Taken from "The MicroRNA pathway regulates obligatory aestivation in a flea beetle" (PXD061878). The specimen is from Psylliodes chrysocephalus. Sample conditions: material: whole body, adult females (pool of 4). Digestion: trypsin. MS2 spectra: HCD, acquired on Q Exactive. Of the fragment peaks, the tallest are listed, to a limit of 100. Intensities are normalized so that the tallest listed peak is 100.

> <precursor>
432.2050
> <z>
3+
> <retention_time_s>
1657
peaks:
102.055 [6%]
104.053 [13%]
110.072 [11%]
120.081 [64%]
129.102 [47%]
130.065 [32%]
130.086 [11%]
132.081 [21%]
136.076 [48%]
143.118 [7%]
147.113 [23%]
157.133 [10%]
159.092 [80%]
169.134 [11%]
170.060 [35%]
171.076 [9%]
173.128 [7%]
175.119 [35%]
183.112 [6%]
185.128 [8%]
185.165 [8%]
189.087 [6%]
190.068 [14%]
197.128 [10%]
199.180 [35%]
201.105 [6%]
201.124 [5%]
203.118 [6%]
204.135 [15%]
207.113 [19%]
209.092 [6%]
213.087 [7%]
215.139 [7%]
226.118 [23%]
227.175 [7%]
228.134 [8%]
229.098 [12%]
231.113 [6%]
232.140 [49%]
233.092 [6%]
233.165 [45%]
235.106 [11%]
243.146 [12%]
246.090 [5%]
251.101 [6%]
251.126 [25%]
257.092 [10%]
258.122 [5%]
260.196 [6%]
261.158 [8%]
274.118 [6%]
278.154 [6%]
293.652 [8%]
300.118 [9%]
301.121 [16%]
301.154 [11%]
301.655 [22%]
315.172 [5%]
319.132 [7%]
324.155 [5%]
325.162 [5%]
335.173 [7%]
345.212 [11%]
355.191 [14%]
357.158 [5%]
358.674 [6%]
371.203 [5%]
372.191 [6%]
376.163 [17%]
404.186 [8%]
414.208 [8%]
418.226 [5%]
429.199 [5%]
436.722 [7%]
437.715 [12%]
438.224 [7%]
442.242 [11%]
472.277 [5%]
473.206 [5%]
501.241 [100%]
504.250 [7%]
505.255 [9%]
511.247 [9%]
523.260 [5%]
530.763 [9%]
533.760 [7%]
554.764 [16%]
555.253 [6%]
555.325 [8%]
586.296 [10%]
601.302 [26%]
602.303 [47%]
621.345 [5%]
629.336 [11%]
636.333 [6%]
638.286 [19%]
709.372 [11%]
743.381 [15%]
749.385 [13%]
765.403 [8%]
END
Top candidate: WSFMNKPGDGR
Reliability: 0.99
Molecular formula: C57H83N17O16S; Theoretical neutral mass: 1293.5924 Da; Precursor mass error: +0.6 ppm; Bonds covered: 9 of 10; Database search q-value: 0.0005; Observed mass: 1293.593 Da
Annotation: 501.241 -> y5+, 159.092 -> immonium W, 120.081 -> immonium F, 232.140 -> y2+, 175.119 -> y1+, 251.126 -> y5++, 554.764 -> y10++, 743.381 -> y7+, 104.053 -> immonium M, 437.715 -> y8++, 629.336 -> y6+, 511.247 -> y9++, 404.186 -> y4+, 274.118 -> b2+, 372.191 -> y7++, 315.172 -> y6++, 429.199 -> y8-NH3++